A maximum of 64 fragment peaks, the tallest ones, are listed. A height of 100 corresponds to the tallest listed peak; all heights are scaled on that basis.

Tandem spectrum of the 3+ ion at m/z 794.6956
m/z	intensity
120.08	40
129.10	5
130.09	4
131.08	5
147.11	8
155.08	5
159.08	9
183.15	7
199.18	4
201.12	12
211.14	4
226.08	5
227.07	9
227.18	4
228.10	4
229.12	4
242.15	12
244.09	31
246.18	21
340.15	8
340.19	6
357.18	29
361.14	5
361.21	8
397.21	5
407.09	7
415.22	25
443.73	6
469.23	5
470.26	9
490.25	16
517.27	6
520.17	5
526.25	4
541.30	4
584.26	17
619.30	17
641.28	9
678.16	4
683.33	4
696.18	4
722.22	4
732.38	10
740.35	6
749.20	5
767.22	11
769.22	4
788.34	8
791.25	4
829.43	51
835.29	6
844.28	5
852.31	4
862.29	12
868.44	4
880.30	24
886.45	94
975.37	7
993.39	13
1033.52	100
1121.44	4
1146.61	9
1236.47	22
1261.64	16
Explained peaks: y1 +K (147.11) | y2 +V (246.18) | y3 +D (361.21) | y4 +E (490.25) | y5 +E (619.30) | y6 +L (732.38) | y7 +P (829.43) | y7²⁺ (415.22) | y8 +G (886.45) | y8²⁺ (443.73) | y9 +F (1033.52) | y9²⁺ (517.27) | y10 +I (1146.61) | y11 +D (1261.64) | b5 (696.18) | b6 +A (767.22) | b7 +L (880.30) | b8 +L (993.39) | b9 +Q (1121.44) | b10 +D (1236.47) | y1-H2O (129.10) | y1-NH3 (130.09) | y8-H2O (868.44) | b2-H2O (227.07) | b7-H2O (862.29) | b8-H2O (975.37) | a7 (852.31) | internal GP (155.08) | internal PL-CO (183.15) | internal LL-CO (199.18) | internal DI-CO (201.12) | internal PL (211.14) | internal LL (227.18) | internal DI (229.12) | internal LQ (242.15) | internal QD (244.09) | internal PLE (340.19) | internal LQD (357.18) | internal GPLE (397.21) | internal PLEE (469.23) | internal LLQD (470.26) | internal PLEED (584.26) | internal PLEEDV (683.33) | imm F (120.08)
Peptide: (ac)-SDC(cam)C(cam)MALLQDIFGPLEEDVK
Confidence: 99%
Modified residues: acetylation on the N-terminus, carbamidomethylation on C3 and carbamidomethylation on C4
Theoretical neutral mass: 2381.0589 Da
From protein: Guanylate-binding protein 2 (GBP2, P32456)
Taxon: Homo sapiens
Observed mass: 2381.065 Da

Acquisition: The material is from Homo sapiens. The spectra were recorded with HCD fragmentation.